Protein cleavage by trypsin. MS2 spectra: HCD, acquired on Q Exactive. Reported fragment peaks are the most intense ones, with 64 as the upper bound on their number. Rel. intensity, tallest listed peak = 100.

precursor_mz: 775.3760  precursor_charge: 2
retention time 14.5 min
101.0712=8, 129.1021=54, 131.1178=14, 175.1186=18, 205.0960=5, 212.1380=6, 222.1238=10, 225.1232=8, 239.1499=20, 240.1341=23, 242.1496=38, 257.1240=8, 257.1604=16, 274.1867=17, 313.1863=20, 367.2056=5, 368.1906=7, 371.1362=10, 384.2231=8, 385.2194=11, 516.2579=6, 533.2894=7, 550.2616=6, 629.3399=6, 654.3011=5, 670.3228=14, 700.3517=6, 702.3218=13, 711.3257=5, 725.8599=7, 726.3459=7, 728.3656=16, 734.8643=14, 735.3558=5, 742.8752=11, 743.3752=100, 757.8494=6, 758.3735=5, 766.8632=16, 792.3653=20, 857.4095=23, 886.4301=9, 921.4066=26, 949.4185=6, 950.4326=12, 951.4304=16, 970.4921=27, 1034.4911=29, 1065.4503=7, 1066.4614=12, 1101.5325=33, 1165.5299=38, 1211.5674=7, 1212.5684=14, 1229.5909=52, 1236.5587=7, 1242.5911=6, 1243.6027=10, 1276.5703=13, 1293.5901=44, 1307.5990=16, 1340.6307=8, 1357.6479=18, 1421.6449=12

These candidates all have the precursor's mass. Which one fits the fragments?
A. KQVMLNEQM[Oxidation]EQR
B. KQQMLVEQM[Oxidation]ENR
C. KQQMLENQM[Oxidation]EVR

It's C: KQQMLENQM[Oxidation]EVR. Number of matched b and y ions: 5 for A, 11 for B and 15 for C.

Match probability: 99%
Labelled peaks:
ion	m/z
imm Q	101.0712
y1+	175.1186
b2-H2O+	239.1499
b2-NH3+	240.1341
b2+	257.1604
y2+	274.1867
b3-H2O+	367.2056
b3-NH3+	368.1906
b3+	385.2194
b4+	516.2579
y4+	550.2616
b5+	629.3399
y11-H2O++	702.3218
y11++	711.3257
y6-CH4SO+	728.3656
precursor-CH4SO++	743.3752
precursor-NH3++	766.8632
y6+	792.3653
y7-CH4SO+	857.4095
y7+	921.4066
y8-CH4SO+	970.4921
y8+	1034.4911
y9-CH4SO+	1101.5325
y9+	1165.5299
b10-CH4SO+	1212.5684
y10-CH4SO+	1229.5909
b10+	1276.5703
y10+	1293.5901
y11-CH4SO+	1357.6479
y11+	1421.6449